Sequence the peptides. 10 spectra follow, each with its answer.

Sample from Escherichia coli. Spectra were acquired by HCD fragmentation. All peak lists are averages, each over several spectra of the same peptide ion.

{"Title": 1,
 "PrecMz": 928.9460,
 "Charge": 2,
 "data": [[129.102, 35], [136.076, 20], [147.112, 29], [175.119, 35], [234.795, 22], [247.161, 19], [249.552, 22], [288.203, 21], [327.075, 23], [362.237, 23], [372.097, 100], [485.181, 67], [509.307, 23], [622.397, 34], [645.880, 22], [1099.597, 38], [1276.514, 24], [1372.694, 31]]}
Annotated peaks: 129.102 y1-H2O, 136.076 Y immonium, 147.112 y1, 362.237 y3, 372.097 b4, 485.181 b5, 509.307 y4, 622.397 y5, 1099.597 y10, 1372.694 y13
Proposed sequence: C[Pyro-carbamidomethyl]GGNLGTDGSVAYLFSKK
How sure: 90%
Close rivals: none found
Protein: Probable transcriptional regulatory protein YebC (yebC, P0A8A0); Order not shown by the fragments: C1-N4, G6-D8, G9-Y13, S16-K17

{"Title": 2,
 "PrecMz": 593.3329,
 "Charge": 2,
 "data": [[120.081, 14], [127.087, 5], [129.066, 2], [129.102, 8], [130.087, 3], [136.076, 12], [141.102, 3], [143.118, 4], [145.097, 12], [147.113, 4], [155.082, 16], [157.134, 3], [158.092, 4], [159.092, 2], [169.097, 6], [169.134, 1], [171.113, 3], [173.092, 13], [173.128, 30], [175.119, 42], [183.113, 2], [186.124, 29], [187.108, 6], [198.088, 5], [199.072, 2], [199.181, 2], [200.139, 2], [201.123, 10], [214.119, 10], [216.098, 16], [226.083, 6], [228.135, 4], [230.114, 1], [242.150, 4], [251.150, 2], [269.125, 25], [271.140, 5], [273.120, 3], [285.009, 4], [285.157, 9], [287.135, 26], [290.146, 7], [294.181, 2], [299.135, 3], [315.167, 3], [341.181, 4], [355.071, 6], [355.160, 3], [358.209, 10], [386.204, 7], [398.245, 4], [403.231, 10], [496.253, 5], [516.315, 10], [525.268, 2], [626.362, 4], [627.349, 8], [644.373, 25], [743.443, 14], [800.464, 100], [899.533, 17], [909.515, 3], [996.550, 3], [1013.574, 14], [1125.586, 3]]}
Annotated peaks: 145.097 a2, 155.082 b2-H2O, 158.092 y1-NH3, 173.092 b2, 175.119 y1, 186.124 int. NV-CO, 198.088 int. TN-H2O, 200.139 int. VQ-CO, 214.119 int. NV, 216.098 int. TN, 228.135 int. VQ, 242.150 int. QI, 269.125 b3-H2O, 271.140 int. NVG, 273.120 y2-NH3, 285.157 int. GVQ, 287.135 b3, 290.146 y2, 315.167 int. TNV, 358.209 a4, 386.204 b4, 398.245 int. GVQI, 403.231 y3, 516.315 y4, 525.268 b6-NH3, 626.362 y5-H2O, 627.349 y5-NH3, 644.373 y5, 743.443 y6, 800.464 y7, 899.533 y8, 996.550 y9-NH3, 1013.574 y9
Proposed sequence: ATNVGVQILDR
How sure: 99%
Close rivals: none found
Protein: Type-1 fimbrial protein, A chain (fimA, P04128); Order not shown by the fragments: A1-T2

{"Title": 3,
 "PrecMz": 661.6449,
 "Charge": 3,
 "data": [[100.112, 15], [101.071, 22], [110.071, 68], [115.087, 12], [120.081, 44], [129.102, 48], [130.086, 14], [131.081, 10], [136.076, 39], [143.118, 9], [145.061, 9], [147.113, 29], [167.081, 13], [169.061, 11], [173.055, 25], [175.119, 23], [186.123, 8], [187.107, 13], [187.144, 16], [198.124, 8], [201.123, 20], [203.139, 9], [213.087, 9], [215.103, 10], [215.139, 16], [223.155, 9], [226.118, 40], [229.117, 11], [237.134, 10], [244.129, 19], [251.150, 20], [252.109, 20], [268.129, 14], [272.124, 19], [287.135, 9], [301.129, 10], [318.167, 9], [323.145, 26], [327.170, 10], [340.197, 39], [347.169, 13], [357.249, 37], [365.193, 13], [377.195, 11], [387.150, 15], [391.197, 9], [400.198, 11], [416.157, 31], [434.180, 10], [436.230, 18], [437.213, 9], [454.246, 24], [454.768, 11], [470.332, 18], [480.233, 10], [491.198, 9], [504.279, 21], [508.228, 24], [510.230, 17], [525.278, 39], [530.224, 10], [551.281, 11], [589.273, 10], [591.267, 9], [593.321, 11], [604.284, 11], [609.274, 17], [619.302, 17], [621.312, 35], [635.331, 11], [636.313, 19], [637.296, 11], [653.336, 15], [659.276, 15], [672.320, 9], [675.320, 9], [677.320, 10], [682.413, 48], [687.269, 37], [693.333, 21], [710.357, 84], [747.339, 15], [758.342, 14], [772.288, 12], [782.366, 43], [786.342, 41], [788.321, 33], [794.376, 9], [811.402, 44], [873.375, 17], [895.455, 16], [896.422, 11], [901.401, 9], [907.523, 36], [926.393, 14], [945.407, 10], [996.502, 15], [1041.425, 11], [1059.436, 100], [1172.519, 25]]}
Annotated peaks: 101.071 Q immonium, 110.071 H immonium, 136.076 Y immonium, 145.061 a2, 173.055 b2, 203.139 y2, 244.129 a3, 272.124 b3, 287.135 int. TGQ, 323.145 int. ANH, 327.170 y6^2, 340.197 y3, 347.169 y7-NH3^2, 365.193 int. NHL, 387.150 b4, 400.198 int. YHV, 416.157 int. DYH, 436.230 y4-H2O, 437.213 y4-NH3, 525.278 y5, 530.224 b10^2, 636.313 y6-NH3, 653.336 y6, 659.276 a6, 687.269 b6, 693.333 y7-NH3, 710.357 y7, 758.342 a7, 786.342 b7, 794.376 y8-NH3, 811.402 y8, 873.375 b8, 926.393 b9-H2O, 1041.425 b10-H2O, 1059.436 b10, 1172.519 b11
Proposed sequence: DGVDYHVSADLTGQANHLA
How sure: 99%
Close rivals: none found
Protein: Fructose-bisphosphate aldolase class 1 (fbaB, P0A991); Order not shown by the fragments: D1-G2, Y5-H6, A9-D10, A15-N16, L18-A19

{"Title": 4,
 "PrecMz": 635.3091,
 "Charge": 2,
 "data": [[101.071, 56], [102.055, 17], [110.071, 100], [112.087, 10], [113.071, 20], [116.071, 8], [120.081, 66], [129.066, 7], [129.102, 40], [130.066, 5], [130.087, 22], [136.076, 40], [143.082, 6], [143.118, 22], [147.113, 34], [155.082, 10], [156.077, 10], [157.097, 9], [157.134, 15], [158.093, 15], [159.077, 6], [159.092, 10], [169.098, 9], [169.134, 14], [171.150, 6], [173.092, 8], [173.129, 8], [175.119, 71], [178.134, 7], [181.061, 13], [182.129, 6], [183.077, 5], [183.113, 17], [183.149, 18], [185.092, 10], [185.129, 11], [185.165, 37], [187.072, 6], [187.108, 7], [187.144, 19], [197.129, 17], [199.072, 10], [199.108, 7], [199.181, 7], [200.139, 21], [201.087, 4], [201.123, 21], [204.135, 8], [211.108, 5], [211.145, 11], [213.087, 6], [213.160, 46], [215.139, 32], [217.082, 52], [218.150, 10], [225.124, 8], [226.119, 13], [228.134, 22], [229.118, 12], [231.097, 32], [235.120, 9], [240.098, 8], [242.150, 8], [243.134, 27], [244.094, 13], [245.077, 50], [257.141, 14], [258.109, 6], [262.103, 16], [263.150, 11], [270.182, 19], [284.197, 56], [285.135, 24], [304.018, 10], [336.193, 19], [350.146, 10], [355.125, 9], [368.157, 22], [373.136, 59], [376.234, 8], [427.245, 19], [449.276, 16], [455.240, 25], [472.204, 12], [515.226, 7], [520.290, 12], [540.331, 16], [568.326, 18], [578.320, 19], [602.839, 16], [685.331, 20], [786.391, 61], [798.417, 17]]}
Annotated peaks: 101.071 Q immonium, 102.055 E immonium, 110.071 H immonium, 120.081 F immonium, 213.087 y2-H2O, 217.082 a2, 231.097 y2, 245.077 b2, 270.182 int. VIG, 284.197 int. IGI, 350.146 y3-H2O, 355.125 b3-H2O, 368.157 y3, 373.136 b3, 455.240 int. GIFH, 472.204 b4, 515.226 y4, 685.331 y6, 798.417 y7
Proposed sequence: DEQVIGIFHPD
How sure: 99%
Close rivals: none found
Protein: Uncharacterized protein YheV (yheV, P0ADW8); Order not shown by the fragments: D1-E2, G6-I7, P10-D11

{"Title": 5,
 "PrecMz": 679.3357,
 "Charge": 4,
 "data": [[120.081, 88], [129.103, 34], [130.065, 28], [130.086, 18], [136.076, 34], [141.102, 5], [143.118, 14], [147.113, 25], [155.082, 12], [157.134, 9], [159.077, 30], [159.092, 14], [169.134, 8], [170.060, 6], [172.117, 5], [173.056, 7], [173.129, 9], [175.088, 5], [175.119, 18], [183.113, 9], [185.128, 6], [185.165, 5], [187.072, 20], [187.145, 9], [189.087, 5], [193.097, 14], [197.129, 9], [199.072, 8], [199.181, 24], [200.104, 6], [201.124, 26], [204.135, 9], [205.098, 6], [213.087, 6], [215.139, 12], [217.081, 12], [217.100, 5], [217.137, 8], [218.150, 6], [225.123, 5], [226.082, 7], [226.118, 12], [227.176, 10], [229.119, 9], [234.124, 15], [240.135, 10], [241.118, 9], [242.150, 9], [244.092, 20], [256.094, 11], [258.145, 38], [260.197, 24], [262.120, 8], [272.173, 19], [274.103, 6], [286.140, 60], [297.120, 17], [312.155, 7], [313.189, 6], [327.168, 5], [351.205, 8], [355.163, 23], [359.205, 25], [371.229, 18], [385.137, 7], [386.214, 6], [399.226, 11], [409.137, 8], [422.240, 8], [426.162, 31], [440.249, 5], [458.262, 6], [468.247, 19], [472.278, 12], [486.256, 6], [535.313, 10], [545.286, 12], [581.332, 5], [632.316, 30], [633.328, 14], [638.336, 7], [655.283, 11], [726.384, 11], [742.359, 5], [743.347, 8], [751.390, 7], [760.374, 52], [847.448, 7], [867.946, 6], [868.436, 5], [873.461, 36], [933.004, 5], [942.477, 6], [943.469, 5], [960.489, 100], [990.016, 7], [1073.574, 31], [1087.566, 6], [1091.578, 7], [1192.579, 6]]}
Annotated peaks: 120.081 F immonium, 129.103 y1-H2O, 130.086 y1-NH3, 136.076 Y immonium, 147.113 y1, 159.077 a2, 159.092 W immonium, 187.072 b2, 256.094 b3-H2O, 260.197 y2, 274.103 b3, 286.140 int. DGI, 385.137 b4-H2O, 472.278 y4, 726.384 y13^2, 847.448 y15^2, 990.016 y18^2
Proposed sequence: DASELGYDGIEIWGGRPHAFAPDLK
How sure: 90%
Close rivals: none found
Protein: Fructoselysine 3-epimerase (frlC, P45541); Order not shown by the fragments: D1-A2, E4-Y7, D8-I10, E11-I12, W13-A21, P22-D23

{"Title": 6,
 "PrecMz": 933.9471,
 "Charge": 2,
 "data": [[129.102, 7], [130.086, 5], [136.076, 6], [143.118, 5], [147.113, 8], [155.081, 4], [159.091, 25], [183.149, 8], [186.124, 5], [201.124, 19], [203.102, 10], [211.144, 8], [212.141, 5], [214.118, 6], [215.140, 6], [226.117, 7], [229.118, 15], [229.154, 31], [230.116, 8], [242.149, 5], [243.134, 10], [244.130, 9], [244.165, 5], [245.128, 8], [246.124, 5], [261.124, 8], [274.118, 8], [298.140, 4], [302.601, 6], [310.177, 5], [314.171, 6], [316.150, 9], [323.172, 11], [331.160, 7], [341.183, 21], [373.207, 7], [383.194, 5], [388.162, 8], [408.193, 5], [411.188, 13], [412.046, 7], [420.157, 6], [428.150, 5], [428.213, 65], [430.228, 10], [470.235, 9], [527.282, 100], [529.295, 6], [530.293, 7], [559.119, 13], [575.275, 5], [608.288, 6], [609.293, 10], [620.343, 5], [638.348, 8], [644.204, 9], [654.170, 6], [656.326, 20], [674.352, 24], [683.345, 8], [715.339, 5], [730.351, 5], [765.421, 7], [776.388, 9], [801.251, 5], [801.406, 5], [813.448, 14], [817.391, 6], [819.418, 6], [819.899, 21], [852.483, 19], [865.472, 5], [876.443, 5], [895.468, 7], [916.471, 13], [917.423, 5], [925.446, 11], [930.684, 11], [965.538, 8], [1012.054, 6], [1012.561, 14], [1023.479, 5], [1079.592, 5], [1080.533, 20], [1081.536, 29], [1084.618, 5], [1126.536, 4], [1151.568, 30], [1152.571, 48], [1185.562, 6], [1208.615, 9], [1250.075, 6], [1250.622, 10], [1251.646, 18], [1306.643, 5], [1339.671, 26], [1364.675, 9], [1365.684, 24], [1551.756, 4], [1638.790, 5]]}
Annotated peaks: 129.102 y1-H2O, 130.086 y1-NH3, 136.076 Y immonium, 147.113 y1, 159.091 W immonium, 201.124 a2, 229.118 b2, 298.140 b3-H2O, 310.177 y2, 316.150 b3, 674.352 y12-H2O^2, 683.345 y12^2, 765.421 y6, 776.388 y13^2, 819.899 y14^2, 876.443 y15^2, 925.446 parent-NH3^2, 1023.479 y8, 1080.533 y9, 1151.568 y10, 1250.622 y11, 1365.684 y12, 1551.756 y13, 1638.790 y14
Proposed sequence: DISWN[Deamidated]VAGEEAVREYK
How sure: 99%
Close rivals: none found
Protein: Small ribosomal subunit protein bS1 (rpsA, P0AG67); Order not shown by the fragments: A11-E14

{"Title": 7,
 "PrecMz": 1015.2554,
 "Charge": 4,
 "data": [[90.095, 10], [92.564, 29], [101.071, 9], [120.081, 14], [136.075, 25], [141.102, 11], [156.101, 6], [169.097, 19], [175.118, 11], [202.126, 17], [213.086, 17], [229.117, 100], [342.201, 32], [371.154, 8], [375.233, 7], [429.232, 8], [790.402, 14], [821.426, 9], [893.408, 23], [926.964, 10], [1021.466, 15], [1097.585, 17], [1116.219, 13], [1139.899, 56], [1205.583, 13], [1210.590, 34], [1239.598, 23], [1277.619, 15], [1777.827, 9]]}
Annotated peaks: 101.071 Q immonium, 120.081 F immonium, 141.102 int. AP-CO, 169.097 int. AP, 175.118 y1, 213.086 int. PD, 229.117 b2, 342.201 b3, 371.154 int. SPDA, 375.233 y3, 429.232 b4, 790.402 y7, 893.408 y8, 1021.466 y9, 1116.219 y31^3, 1139.899 y32^3, 1210.590 y34^3, 1239.598 y35^3, 1777.827 y17
Proposed sequence: DILSPDAPFIQTGRDVVNRADSIVGNTGQQCSAQEISR
How sure: 90%
Close rivals: none found
Protein: Mating pair stabilization protein TraN (traN, P24082); Order not shown by the fragments: D1-I2, P5-D6, P8-D21, S22-Q29, S32-E35, I36-S37

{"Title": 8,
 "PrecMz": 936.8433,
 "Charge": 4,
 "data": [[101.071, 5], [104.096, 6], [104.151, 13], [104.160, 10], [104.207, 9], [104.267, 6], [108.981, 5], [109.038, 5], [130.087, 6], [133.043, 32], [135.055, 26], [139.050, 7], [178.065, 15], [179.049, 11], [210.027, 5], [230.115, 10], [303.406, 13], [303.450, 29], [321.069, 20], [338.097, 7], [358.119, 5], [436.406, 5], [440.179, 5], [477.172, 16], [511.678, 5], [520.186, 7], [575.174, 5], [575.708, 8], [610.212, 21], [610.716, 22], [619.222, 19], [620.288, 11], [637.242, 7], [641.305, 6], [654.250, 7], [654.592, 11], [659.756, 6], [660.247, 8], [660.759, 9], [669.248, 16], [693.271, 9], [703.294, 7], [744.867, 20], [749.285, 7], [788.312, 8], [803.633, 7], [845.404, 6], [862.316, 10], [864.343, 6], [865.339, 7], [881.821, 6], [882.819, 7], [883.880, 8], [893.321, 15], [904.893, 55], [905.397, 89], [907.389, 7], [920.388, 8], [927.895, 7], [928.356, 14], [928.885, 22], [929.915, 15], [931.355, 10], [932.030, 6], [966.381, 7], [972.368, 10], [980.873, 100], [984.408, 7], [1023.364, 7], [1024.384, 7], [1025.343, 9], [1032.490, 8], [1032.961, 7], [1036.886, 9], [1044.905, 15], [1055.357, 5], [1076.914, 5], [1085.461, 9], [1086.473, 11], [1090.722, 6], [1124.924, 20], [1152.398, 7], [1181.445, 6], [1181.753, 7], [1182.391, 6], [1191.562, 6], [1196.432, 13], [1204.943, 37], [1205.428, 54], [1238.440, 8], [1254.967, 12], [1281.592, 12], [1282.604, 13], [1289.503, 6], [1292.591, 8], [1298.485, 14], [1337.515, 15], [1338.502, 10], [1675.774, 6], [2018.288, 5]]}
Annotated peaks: 101.071 Q immonium, 133.043 a1, 321.069 b2, 477.172 b3, 511.678 b7^2, 575.708 b8^2, 610.212 b9-H2O^2, 610.716 b9-NH3^2, 619.222 b9^2, 654.250 y15^3, 654.592 y15^3 13C, 659.756 b10-H2O^2, 660.247 b10-NH3^2, 660.759 b10-NH3^2 13C, 669.248 y5, 803.633 y18^3, 862.316 b6, 881.821 y13^2, 972.368 y15-NH3^2, 980.873 y15^2, 1044.905 y16^2, 1124.924 y17^2, 1196.432 y18-NH3^2, 1204.943 y18^2, 1205.428 y18^2 13C
Proposed sequence: C[Carbamidomethyl]C[Carbamidomethyl]RPQC[Carbamidomethyl]C[Carbamidomethyl]QSVC[Carbamidomethyl]C[Carbamidomethyl]QPTC[Carbamidomethyl]C[Carbamidomethyl]RPSC[Carbamidomethyl]C[Carbamidomethyl]ISSC[Carbamidomethyl]C[Carbamidomethyl]R
How sure: 90%
Close rivals: none found
Order not shown by the fragments: P4-C6, P14-T15, C16-I23, S24-R28

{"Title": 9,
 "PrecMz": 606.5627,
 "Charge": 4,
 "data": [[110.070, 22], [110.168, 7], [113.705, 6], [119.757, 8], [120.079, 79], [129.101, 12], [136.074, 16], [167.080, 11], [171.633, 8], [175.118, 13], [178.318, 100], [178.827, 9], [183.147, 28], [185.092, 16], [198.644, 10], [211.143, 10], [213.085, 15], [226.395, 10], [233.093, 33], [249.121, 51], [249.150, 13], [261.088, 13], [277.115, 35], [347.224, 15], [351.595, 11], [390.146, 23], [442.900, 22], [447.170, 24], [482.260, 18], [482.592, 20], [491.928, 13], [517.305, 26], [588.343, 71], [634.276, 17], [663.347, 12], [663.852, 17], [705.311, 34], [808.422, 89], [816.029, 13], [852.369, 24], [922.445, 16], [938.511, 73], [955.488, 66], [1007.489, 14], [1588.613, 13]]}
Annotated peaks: 110.070 H immonium, 120.079 F immonium, 136.074 Y immonium, 175.118 y1, 390.146 b3, 517.305 y5, 588.343 y6, 663.852 y13-H2O^2, 808.422 y8, 852.369 b7
Proposed sequence: C[Pyro-carbamidomethyl]VFFSLDARHTGLKGYASGVVR
How sure: 90%
Close rivals: none found
Order not shown by the fragments: C1-F3, F4-D7, A8-K14, G15-Y16, S18-V21

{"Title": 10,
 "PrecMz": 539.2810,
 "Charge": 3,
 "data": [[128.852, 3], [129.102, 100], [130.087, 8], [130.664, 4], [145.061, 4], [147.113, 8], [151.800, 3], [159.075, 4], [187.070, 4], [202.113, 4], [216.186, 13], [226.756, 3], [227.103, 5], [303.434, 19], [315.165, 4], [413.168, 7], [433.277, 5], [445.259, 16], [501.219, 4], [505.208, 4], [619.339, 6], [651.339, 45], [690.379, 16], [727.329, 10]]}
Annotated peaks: 129.102 y1-H2O, 130.087 y1-NH3, 147.113 y1, 159.075 a2, 187.070 b2, 227.103 int. PE, 315.165 b3, 413.168 int. PEAD, 433.277 y4, 445.259 y9^2, 619.339 y6, 651.339 y13^2, 690.379 y7, 727.329 b7
Proposed sequence: DAKPEADAKAADSAKK
How sure: 90%
Close rivals: none found
Protein: FKBP-type peptidyl-prolyl cis-trans isomerase FkpA (fkpA, P45523); Order not shown by the fragments: D1-A2, P4-D7, A8-K9, A11-D12, S13-K15